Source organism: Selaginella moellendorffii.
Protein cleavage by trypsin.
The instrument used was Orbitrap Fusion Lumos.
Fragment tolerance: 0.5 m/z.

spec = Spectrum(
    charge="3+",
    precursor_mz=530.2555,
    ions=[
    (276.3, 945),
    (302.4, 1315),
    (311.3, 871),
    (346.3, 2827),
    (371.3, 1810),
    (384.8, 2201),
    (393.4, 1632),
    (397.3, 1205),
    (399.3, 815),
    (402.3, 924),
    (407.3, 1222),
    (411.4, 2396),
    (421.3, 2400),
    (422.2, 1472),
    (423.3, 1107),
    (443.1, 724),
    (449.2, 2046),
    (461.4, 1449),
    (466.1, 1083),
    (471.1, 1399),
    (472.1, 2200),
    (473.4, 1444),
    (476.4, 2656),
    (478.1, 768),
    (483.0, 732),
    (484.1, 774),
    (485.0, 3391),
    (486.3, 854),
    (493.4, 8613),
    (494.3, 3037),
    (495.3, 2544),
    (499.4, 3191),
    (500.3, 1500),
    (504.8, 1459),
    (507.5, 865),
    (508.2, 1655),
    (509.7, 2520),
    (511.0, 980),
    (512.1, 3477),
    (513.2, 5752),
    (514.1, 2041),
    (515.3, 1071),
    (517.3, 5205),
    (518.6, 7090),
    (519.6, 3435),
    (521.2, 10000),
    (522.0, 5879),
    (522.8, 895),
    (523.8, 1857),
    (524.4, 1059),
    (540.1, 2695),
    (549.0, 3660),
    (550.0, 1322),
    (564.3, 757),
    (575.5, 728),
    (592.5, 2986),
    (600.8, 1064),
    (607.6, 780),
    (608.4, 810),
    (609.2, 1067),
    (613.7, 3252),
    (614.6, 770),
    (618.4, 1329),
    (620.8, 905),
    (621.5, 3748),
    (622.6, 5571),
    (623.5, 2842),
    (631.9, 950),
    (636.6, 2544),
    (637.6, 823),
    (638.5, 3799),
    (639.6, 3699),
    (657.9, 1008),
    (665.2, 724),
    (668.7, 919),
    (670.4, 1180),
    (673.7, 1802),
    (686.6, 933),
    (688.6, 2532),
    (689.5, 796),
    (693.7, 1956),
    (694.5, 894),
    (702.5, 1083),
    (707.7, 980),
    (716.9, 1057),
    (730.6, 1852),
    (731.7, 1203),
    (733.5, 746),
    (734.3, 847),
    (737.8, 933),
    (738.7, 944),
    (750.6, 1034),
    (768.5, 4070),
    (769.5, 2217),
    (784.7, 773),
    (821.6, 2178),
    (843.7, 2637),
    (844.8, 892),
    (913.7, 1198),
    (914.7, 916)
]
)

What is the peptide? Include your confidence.
1) GKDYQTQFQFGNR: high

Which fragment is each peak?
| m/z | ion |
|---|---|
| 493.4 | y(4) |
| 622.6 | b(10)++ |
| 768.5 | y(6) |
| 621.5 | y(5) |
| 549.0 | b(9)++ |
| 485.0 | b(8)++ |
| 499.4 | y(8)++ |
| 494.3 | y(4) isotope |
| 592.5 | b(5) |
| 346.3 | y(3) |
| 411.4 | b(7)++ |
| 769.5 | y(6) isotope |
| 384.8 | y(6)++ |
| 821.6 | b(7) |
| 702.5 | y(11)++ |
| 575.5 | b(5)-NH3 |

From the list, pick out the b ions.
b5, b7, b8, b9 and b10.

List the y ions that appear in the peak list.
y3, y4, y5, y6, y8 and y11.

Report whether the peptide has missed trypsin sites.
Number missed: 1, directly after K2.